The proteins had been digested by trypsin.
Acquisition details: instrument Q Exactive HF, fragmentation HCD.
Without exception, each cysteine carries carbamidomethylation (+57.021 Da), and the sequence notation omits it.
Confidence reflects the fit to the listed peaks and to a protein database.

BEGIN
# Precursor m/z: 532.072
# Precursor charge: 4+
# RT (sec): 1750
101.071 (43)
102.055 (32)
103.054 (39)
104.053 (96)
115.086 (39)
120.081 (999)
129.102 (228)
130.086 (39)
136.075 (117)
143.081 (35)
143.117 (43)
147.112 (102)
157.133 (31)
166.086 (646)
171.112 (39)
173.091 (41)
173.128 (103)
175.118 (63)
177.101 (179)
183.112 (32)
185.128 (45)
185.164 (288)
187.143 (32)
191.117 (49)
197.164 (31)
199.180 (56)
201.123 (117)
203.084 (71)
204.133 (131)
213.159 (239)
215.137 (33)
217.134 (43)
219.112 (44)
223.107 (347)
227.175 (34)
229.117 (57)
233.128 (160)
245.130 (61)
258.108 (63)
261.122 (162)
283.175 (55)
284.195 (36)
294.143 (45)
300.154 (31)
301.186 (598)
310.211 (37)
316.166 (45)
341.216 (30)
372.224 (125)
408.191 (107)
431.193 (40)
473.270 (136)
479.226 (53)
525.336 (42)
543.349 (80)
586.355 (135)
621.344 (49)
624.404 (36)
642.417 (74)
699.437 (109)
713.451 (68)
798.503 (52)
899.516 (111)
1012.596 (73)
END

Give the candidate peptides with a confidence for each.
1) KIITSVAADIMALVLLTAPGK	secure, 99%

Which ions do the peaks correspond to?
301.19 (y3), 129.10 (y1-H2O), 473.27 (y5), 586.36 (y6), 204.13 (y2), 372.22 (y4), 899.52 (b9), 699.44 (y7), 147.11 (y1), 104.05 (immonium M), 543.35 (b5), 642.42 (b6), 1012.60 (b10), 713.45 (b7), 258.11 (internal-AAD), 283.18 (y3-H2O), 798.50 (y8), 316.17 (internal-IMA), 525.34 (b5-H2O), 431.19 (internal-ADIM), 130.09 (y1-NH3), 284.20 (internal-ALV), 624.40 (b6-H2O), 300.15 (internal-ADI), 341.22 (y7-H2O²⁺)

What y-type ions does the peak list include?
y1, y2, y3, y4, y5, y6, y7 and y8.

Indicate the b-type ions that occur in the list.
b5, b6, b7, b9 and b10.